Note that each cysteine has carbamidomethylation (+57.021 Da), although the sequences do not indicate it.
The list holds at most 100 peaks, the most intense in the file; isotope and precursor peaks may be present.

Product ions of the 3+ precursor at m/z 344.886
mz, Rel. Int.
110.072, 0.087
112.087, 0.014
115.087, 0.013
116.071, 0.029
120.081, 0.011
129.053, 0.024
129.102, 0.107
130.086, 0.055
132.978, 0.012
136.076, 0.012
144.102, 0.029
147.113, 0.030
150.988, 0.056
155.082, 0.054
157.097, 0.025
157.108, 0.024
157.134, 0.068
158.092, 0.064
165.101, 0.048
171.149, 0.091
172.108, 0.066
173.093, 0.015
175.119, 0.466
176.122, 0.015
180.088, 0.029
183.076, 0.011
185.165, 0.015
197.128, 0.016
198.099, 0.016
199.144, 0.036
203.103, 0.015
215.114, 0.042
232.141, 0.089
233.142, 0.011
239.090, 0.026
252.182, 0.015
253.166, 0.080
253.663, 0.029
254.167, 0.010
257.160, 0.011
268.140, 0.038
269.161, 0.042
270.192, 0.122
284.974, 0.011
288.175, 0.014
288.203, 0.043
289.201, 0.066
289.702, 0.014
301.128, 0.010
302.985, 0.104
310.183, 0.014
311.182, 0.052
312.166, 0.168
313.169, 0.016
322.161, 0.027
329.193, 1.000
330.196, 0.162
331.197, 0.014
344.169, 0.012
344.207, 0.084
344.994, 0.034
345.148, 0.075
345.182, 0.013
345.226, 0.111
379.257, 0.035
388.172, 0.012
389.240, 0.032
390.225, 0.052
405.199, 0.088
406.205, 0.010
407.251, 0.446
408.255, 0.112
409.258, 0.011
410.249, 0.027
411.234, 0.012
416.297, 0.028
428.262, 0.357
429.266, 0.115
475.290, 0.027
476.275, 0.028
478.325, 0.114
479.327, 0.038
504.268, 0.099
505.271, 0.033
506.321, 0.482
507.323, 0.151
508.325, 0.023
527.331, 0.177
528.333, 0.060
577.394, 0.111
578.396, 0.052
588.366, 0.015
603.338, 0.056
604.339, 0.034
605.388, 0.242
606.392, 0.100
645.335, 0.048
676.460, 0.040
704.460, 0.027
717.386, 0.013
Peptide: LRHVVVPGR (confidence 0.99)
Formula: C46H81N17O10
Intensity explained: 75%
Organism: Homo sapiens
Residues whose order the peaks leave open: L1-R2
Assigned peaks: imm H (110.072), imm R-NH3 (112.087), internal PG (155.082), y1-H2O (157.108), y1-NH3 (158.092), y3^2 (165.101), internal VV-CO (171.149), y1 (175.119), y1 isotope (176.122), internal VP (197.128), internal VV (199.144), y2-NH3 (215.114), y2 (232.141), y2 isotope (233.142), b2-H2O (252.182), b2-NH3 (253.166), b4^2 (253.663), b4^2 isotope (254.167), b2 (270.192), y3-H2O (311.182), y3-NH3 (312.166), y3-NH3 isotope (313.169), y3 (329.193), y3 isotope (330.196), y3 2nd isotope (331.197), a3 (379.257), b3-H2O (389.240), b3-NH3 (390.225), b3 (407.251), b3 isotope (408.255), b3 2nd isotope (409.258), y4-H2O (410.249), y4-NH3 (411.234), y4 (428.262), y4 isotope (429.266), a4 (478.325), a4 isotope (479.327), b4 (506.321), b4 isotope (507.323), b4 2nd isotope (508.325), y5 (527.331), y5 isotope (528.333), a5 (577.394), a5 isotope (578.396), b5-NH3 (588.366), b5 (605.388), b5 isotope (606.392), a6 (676.460), b6 (704.460)

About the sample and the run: Source organism: Homo sapiens. Peptide fragmentation: HCD.